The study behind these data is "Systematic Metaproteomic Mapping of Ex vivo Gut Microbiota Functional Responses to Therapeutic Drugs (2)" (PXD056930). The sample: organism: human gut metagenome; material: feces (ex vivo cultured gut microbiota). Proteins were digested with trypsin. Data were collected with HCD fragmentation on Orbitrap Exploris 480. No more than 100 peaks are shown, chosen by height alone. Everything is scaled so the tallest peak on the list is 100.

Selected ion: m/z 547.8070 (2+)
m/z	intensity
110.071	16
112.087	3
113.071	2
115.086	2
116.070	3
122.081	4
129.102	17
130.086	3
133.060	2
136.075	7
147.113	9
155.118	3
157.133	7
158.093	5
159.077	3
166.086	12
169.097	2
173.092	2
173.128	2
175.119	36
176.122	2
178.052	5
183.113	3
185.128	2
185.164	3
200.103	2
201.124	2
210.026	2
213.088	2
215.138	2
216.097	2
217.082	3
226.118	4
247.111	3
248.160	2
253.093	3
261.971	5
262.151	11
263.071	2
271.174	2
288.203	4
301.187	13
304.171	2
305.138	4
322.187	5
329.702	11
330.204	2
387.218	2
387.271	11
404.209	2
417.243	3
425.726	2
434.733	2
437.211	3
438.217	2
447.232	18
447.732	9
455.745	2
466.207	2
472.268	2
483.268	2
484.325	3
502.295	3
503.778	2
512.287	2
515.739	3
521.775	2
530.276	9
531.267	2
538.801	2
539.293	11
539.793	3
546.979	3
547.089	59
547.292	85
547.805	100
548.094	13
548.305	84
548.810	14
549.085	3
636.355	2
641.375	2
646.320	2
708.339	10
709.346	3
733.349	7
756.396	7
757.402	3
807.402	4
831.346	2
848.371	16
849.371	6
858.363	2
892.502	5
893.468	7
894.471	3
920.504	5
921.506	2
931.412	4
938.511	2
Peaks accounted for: 175.119 [y1 +R] | 288.203 [y2 +I] | 387.271 [y3 +V] | 502.295 [y4 +D] | 329.702 [y5^2+ +R] | 387.218 [y6^2+ +D] | 455.745 [y7^2+ +H] | 512.287 [y8^2+ +L] | 185.128 [b2 +AL] | 322.187 [b3 +H] | 437.211 [b4 +D] | 708.339 [b6 +RD] | 807.402 [b7 +V] | 404.209 [b7^2+] | 920.504 [b8 +I] | 158.093 [y1-NH3] | 271.174 [y2-NH3] | 641.375 [y5-NH3] | 756.396 [y6-NH3] | 893.468 [y7-NH3] | 447.232 [y7-NH3^2+] | 503.778 [y8-NH3^2+] | 304.171 [b3-H2O] | 157.133 [a2] | 892.502 [a8] | 538.801 [p-H2O^2+] | 539.293 [p-NH3^2+] | 547.805 [p^2+] | 253.093 [int. HD] | 110.071 [H immonium] | 112.087 [R-NH3 immonium] | 176.122 [y1 iso1] | 330.204 [y5^2+ iso1] | 438.217 [b4 iso1] | 447.732 [y7-NH3^2+ iso1] | 539.793 [p-NH3^2+ iso1] | 548.305 [p^2+ iso1] | 548.810 [p^2+ iso2] | 709.346 [b6 iso1] | 757.402 [y6-NH3 iso1] | 894.471 [y7-NH3 iso1] | 921.506 [b8 iso1]
Assignment: ALHDRDVIR
Estimated confidence: high
Chemical formula: C46H79N17O14
Observed mass: 1093.599 Da